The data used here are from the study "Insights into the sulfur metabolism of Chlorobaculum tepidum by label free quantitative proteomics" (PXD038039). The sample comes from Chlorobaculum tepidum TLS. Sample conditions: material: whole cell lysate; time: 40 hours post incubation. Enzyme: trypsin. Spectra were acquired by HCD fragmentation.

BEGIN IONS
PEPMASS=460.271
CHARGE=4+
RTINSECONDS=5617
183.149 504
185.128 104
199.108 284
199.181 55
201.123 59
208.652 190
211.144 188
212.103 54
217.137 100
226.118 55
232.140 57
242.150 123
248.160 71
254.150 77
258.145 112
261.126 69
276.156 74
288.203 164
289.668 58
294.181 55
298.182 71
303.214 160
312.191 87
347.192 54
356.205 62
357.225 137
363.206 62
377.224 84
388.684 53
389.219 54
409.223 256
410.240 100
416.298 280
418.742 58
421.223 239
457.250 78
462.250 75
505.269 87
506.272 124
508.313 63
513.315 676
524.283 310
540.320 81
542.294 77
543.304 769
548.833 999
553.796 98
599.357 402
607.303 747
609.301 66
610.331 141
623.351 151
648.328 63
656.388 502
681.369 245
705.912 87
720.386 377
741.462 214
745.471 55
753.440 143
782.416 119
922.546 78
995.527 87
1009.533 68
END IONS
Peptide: EGLKNVTAGARPIDLKR - almost certain
Mods: none
Chemical formula: C79H140N26O24
Bonds covered: 8 of 16
Organism: Chlorobaculum tepidum
Precursor neutral mass: 1837.055 Da
Residues the ladder does not order: E1-K4, G9-R11, P12-D14, K16-R17
Explained peaks: y3²⁺ (208.652), y2 (303.214), internal AGAR (356.205), b4-H2O (410.240), y3 (416.298), b10-H2O²⁺ (462.250), y9²⁺ (513.315), b5-H2O (524.283), y10-NH3²⁺ (540.320), b5 (542.294), y10²⁺ (548.833), y11²⁺ (599.357), b6-H2O (623.351), y13²⁺ (705.912), y6 (741.462)